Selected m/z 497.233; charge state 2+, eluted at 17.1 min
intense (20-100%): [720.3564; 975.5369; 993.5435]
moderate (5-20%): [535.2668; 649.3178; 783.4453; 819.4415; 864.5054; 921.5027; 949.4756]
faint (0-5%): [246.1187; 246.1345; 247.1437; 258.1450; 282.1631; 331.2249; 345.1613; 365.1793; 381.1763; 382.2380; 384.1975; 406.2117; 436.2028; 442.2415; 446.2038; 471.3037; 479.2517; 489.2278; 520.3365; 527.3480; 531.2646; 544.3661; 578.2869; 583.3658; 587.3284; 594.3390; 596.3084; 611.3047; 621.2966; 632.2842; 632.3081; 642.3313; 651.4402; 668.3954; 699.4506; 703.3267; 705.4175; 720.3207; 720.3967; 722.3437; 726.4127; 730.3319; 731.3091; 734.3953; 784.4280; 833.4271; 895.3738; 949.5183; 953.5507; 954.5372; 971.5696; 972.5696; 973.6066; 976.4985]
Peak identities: {"b3": 345.16, "y3": 436.20, "y4": 535.27, "y5-17": 632.28, "y5": 649.32, "y6-17": 703.33, "y6": 720.36, "y7": 833.43}
Sequence: C[Carbamidomethyl]LANVTC[Carbamidomethyl]R [confident]
Modified residues: carbamidomethylation on C1 and carbamidomethylation on C7 | Chemical formula: C38H68N14O13S2 | Cleavages seen: 5 of 7 | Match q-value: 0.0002

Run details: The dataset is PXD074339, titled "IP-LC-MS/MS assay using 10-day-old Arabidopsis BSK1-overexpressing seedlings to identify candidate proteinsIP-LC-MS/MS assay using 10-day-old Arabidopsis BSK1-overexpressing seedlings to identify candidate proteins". Source species: Arabidopsis thaliana. Enzyme: trypsin. Fragmentation by CID; spectra measured on timsTOF Pro.